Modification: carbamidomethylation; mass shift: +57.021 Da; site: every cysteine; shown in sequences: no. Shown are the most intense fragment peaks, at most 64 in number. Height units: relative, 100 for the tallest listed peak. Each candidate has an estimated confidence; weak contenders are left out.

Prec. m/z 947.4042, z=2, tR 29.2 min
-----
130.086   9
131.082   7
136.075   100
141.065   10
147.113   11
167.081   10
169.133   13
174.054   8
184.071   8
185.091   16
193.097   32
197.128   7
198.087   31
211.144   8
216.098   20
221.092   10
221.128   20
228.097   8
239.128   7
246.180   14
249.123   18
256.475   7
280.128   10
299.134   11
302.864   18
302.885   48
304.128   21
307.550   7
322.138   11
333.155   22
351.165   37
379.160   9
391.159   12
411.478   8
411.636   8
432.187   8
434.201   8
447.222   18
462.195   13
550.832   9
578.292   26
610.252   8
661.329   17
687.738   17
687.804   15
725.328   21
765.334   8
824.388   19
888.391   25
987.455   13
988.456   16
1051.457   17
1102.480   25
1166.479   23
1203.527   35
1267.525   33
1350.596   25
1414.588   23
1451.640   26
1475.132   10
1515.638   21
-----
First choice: ASGYTFTDYYM[+15.9949]NW[+31.9898]VK (highly likely)
Mods: oxidation on M11 and dioxidation on W13; Elemental formula: C87H116N18O28S; Monoisotopic mass: 1892.7927 Da; Error: +0.6 ppm; Intensity explained: 71%; Bonds covered: 11 of 14; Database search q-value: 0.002; Precursor neutral mass: 1892.794 Da; Order not fixed by the main ion series: A1-G3, N12-W13
What each peak is:
mz,ion
130.086,y1-NH3
131.082,a2
136.075,imm(Y)
141.065,b2-H2O
147.113,y1
193.097,GY-CO internal
198.087,b3-H2O
216.098,b3
221.092,GY internal
221.128,TF-CO internal
246.180,y2
249.123,TF internal
304.128,GYT-H2O internal
322.138,GYT internal
351.165,a4
379.160,b4
432.187,NW[+31.9898]V internal
447.222,y3-NH3
462.195,b5-H2O
578.292,y4
661.329,y5-CH4SO
725.328,y5
824.388,y6-CH4SO
888.391,y6
987.455,y7-CH4SO
988.456,y7-CH4SO isotope
1051.457,y7
1102.480,y8-CH4SO
1166.479,y8
1203.527,y9-CH4SO
1267.525,y9
1350.596,y10-CH4SO
1414.588,y10
1451.640,y11-CH4SO
1515.638,y11

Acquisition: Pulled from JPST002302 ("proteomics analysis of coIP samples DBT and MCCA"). Biological source: Mus musculus. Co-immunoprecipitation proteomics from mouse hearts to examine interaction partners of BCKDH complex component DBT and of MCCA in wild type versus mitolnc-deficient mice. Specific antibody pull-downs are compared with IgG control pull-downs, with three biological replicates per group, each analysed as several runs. The sample: genotype: wild type; treatment: IgG control pull-down. Digestion enzyme: trypsin. Instrument and fragmentation method: Q Exactive, HCD.